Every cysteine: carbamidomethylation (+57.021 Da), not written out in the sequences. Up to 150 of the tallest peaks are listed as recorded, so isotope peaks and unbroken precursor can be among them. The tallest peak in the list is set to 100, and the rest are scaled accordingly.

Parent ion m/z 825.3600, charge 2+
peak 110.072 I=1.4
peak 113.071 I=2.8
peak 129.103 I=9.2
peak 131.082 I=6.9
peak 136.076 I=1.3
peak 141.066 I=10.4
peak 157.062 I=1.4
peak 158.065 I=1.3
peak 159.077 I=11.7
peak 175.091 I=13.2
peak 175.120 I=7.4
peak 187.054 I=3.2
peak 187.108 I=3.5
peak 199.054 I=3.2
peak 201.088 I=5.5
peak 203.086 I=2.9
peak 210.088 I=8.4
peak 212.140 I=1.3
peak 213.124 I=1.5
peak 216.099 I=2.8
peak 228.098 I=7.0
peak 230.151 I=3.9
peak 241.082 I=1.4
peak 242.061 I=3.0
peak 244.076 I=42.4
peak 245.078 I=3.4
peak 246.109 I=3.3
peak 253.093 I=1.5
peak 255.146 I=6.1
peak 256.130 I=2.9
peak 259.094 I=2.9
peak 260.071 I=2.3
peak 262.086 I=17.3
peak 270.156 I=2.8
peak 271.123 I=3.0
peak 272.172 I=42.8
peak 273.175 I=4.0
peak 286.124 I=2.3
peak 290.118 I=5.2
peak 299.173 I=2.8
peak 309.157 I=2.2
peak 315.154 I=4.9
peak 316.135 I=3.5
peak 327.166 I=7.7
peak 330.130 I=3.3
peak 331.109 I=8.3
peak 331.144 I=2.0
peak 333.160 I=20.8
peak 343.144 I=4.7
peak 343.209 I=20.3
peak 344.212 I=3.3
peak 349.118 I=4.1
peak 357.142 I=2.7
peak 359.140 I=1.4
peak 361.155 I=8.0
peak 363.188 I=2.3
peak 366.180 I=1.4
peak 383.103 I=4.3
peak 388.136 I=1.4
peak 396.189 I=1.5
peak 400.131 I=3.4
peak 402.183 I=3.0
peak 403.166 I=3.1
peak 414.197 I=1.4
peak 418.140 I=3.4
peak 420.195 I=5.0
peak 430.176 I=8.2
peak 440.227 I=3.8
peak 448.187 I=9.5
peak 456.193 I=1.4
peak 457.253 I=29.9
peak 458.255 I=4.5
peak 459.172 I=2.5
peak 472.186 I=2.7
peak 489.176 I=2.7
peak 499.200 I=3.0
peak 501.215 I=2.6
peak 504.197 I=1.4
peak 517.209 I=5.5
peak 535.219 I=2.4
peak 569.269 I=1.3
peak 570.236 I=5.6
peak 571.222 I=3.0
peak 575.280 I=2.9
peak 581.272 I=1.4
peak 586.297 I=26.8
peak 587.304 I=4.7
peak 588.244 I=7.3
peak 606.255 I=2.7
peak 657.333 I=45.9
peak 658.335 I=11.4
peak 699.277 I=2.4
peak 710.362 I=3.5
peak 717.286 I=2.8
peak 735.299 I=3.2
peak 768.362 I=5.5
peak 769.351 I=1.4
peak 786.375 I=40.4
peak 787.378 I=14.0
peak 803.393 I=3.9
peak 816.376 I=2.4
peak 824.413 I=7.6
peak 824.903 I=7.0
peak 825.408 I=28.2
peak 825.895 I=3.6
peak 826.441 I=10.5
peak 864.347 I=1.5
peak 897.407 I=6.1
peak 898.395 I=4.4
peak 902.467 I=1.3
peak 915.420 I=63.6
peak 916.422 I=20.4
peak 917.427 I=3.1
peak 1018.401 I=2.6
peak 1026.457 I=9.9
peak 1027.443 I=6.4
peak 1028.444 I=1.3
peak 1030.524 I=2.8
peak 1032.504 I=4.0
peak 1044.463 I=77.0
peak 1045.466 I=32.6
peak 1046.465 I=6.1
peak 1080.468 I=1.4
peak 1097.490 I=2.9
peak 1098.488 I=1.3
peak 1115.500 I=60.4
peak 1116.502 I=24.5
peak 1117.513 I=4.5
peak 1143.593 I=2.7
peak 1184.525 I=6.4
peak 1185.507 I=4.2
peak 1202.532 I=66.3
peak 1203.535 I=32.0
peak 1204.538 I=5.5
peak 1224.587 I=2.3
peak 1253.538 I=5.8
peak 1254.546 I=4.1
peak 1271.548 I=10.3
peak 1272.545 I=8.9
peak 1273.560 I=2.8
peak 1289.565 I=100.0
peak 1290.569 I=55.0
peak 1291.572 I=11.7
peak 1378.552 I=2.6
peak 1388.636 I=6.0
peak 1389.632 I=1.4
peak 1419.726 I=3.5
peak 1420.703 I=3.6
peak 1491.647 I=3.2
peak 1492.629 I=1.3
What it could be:
- TCVSSAEEEAENAPR (prob. 99%)
Mods: only the fixed ones
Precursor mass error: +3.4 ppm
Bonds covered: 13 of 14
From protein: Ephrin type-A receptor 7 (EPHA7, Q15375)
Position in protein: 233-247
Measured neutral mass: 1648.705 Da
Assignments: 1289.565 -> y12; 1044.463 -> y9; 1202.532 -> y11; 915.420 -> y8; 1115.500 -> y10; 1290.569 -> y12 isotope; 657.333 -> y6; 272.172 -> y2; 244.076 -> b2-H2O; 786.375 -> y7; 1045.466 -> y9 isotope; 1203.535 -> y11 isotope; 457.253 -> y4; 586.297 -> y5; 1116.502 -> y10 isotope; 333.160 -> a3; 916.422 -> y8 isotope; 343.209 -> y3; 262.086 -> b2; 787.378 -> y7 isotope; 159.077 -> SA internal; 1291.572 -> y12 2nd isotope; 658.335 -> y6 isotope; 141.066 -> SA-H2O internal; 1271.548 -> y12-H2O; 1026.457 -> y9-H2O; 448.187 -> b4; 1272.545 -> y12-H2O isotope; 430.176 -> b4-H2O; 361.155 -> b3; 175.120 -> y1; 588.244 -> b6-H2O; 228.098 -> SSA-H2O internal; 131.082 -> SA-CO internal; 1027.443 -> y9-NH3; 1184.525 -> y11-H2O; 255.146 -> y2-NH3; 1046.465 -> y9 2nd isotope; 897.407 -> y8-H2O; 1388.636 -> y13; 517.209 -> b5-H2O; 1204.538 -> y11 2nd isotope; 201.088 -> AE internal; 768.362 -> y7-H2O; 420.195 -> a4; 587.304 -> y5 isotope; 343.144 -> b3-H2O; 458.255 -> y4 isotope; 1117.513 -> y10 2nd isotope; 898.395 -> y8-NH3; 1185.507 -> y11-NH3; 273.175 -> y2 isotope; 440.227 -> y4-NH3; 187.108 -> VS internal; 245.078 -> b2-H2O isotope; 246.109 -> SSA internal; 344.212 -> y3 isotope; 330.130 -> AEE internal; 735.299 -> b7; 917.427 -> y8 2nd isotope; 259.094 -> EE internal; 1097.490 -> y10-H2O; 717.286 -> b7-H2O; 606.255 -> b6; 1378.552 -> b13; 459.172 -> AEEE internal; 535.219 -> b5; 864.347 -> b8; 388.136 -> EEE internal; 1389.632 -> y13 isotope; 769.351 -> y7-NH3; 241.082 -> EE-H2O internal; 1028.444 -> y9-NH3 isotope; 569.269 -> y5-NH3; 1098.488 -> y10-H2O isotope

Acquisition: Origin (species): Homo sapiens. Fragmentation was carried out by HCD.